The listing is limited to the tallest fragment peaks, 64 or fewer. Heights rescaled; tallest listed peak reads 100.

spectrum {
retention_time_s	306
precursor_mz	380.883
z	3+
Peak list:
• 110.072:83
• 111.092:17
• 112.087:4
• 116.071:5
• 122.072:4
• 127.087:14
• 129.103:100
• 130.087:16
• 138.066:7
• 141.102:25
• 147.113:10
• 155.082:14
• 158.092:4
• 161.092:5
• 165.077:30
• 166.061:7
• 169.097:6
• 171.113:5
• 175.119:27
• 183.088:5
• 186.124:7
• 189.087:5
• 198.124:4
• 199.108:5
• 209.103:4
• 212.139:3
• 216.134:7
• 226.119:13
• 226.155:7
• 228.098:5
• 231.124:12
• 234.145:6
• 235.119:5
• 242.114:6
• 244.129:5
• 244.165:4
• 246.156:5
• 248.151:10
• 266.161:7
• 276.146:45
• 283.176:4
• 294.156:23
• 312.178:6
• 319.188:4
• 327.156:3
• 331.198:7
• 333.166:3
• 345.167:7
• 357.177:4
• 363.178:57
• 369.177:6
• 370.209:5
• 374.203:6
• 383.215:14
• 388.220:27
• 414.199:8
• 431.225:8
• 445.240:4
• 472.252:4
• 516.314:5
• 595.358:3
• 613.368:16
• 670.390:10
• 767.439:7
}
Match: K[+57.0215]TSGPPKGPSK (fair); alternatively [+57.0215]-KTSGPPKGPSK (speculative)
The fragments leave the site open.
Protein: Cysteine-rich protein 2 (Crip2, Q9DCT8); Location: 102-112; Measured neutral mass: 1139.627 Da
Explained peaks (top candidate): 129.103 = y1-H2O | 130.087 = y1-NH3 | 147.113 = y1 | 216.134 = y2-H2O | 234.145 = y2 | 331.198 = y3 | 357.177 = b3-NH3 | 370.209 = y4-H2O | 374.203 = b3 | 388.220 = y4 | 414.199 = b4-NH3 | 431.225 = b4 | 516.314 = y5 | 595.358 = y6-H2O | 613.368 = y6 | 767.439 = y8

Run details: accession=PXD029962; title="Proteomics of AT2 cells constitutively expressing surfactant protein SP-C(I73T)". Species sampled: Mus musculus. Sample details: strain: C57BL/6J; material: isolated lung alveolar type 2 cells; genotype: wild type (WT/CreERT). Enzyme: trypsin. The peptide ions were fragmented by HCD; the mass spectrometer was Q Exactive HF.